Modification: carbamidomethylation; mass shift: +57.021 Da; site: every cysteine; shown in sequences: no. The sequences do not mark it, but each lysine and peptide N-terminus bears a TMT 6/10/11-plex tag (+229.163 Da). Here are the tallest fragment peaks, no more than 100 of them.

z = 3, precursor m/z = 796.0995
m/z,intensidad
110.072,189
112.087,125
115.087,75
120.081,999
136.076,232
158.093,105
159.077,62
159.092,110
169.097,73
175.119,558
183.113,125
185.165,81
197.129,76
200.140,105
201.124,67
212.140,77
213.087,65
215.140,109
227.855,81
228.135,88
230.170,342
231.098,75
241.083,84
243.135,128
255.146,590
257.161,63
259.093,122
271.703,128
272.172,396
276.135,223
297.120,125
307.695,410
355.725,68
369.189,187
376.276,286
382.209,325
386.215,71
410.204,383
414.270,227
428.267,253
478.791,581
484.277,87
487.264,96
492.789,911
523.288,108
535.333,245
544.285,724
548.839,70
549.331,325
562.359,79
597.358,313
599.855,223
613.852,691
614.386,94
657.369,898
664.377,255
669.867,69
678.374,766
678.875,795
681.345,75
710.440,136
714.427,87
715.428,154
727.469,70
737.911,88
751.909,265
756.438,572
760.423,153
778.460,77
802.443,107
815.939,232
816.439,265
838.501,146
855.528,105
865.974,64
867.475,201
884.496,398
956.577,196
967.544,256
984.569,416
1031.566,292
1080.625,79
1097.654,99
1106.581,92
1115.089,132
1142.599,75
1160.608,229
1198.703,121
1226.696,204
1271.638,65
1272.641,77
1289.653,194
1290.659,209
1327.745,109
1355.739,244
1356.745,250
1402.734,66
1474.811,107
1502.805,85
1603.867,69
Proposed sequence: LRDLQEIEEFQVLGTNPR
Reliability: 99%
Also possible: n/a
Modified residues: only the fixed ones
Molecular formula: C102[13C]4H173N28[15N]O33
Calculated monoisotopic mass: 2385.2855 Da
Mass error: -3.7 ppm
Backbone bonds with an ion: 15 of 17
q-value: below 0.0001
Protein match: Transcription termination factor 5, mitochondrial (mTerf5, Q9VEB4)
Taxon: Drosophila melanogaster
Ions assigned: 175.119 = y1, 272.172 = y2, 386.215 = y3, 487.264 = y4, 544.285 = y5, 657.369 = y6, 756.438 = y7, 884.496 = y8, 1031.566 = y9, 1160.608 = y10, 1289.653 = y11, 1402.734 = y12, 614.386 = b3, 307.695 = b3^2, 727.469 = b4, 855.528 = b5, 428.267 = b5^2, 984.569 = b6, 492.789 = b6^2, 1097.654 = b7, 549.331 = b7^2, 1226.696 = b8, 613.852 = b8^2, 1355.739 = b9, 678.374 = b9^2, 1502.805 = b10, 751.909 = b10^2, 815.939 = b11^2, 158.093 = y1-17, 255.146 = y2-17, 369.189 = y3-17, 867.475 = y8-17, 1142.599 = y10-18, 1271.638 = y11-18, 597.358 = b3-17, 710.440 = b4-17, 355.725 = b4-17^2, 838.501 = b5-17, 967.544 = b6-17, 484.277 = b6-17^2, 1080.625 = b7-17, 956.577 = a6, 1198.703 = a8, 1327.745 = a9, 1474.811 = a10, 159.077 = GT internal, 200.140 = QV-28 internal, 215.140 = EI-28 internal, 228.135 = QV internal, 231.098 = EE-28 internal, 241.083 = EE-18 internal, 243.135 = EI internal, 259.093 = EE internal, 276.135 = FQ internal, 112.087 = imm R-17, 120.081 = imm F, 230.170 = intact tag, 678.875 = b9^2 isotope, 816.439 = b11^2 isotope, 1272.641 = y11-18 isotope, 1290.659 = y11 isotope, 1356.745 = b9 isotope

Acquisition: The sample was obtained from Drosophila melanogaster. Experimental condition: extract: iPOND streptavidin pull-down of EdU-labelled nascent chromatin; multiplexed conditions: EdU pulse and thymidine chase replicates. Proteins were cut into peptides with trypsin. The fragments were produced by HCD.